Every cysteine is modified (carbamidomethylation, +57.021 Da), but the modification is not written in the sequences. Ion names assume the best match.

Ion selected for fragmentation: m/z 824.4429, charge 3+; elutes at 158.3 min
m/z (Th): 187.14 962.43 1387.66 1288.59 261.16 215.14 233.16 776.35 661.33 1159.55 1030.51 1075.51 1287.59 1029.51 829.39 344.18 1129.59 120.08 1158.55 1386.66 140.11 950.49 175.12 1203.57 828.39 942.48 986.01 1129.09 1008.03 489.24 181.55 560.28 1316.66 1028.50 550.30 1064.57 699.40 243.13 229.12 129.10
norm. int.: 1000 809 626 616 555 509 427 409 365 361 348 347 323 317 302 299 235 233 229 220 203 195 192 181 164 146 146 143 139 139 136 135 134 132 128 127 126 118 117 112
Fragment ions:
175.12: y1
489.24: y4
560.28: y5
661.33: y6
776.35: y7
962.43: y8
1075.51: y9
1203.57: y10
1316.66: y11
1008.03: y17++
1064.57: y18++
1129.09: y19++
215.14: b2
344.18: b3
187.14: a2
229.12: int(LD)
243.13: int(IE)
1129.59: y19++ isotope
Interpretation: TIELDGK(prop)TIKLQIWDTAGQER
Match confidence: 0.60
Next best: TIELDGKTIK(prop)LQIWDTAGQER [0.25]
The site of the modification is ambiguous.
Observed mass: 2470.307 Da

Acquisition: Organisms in this study: Escherichia coli and Homo sapiens. Sample conditions: strain: A549; material: cells; treatment: no fixation; dose: 1 mM labeling reagent; time: 30 min labeling; medium: Ham's F-12K with 10% FBS. For digestion, trypsin was used. Mass spectrometer: Orbitrap Eclipse. Fragmentation method: HCD.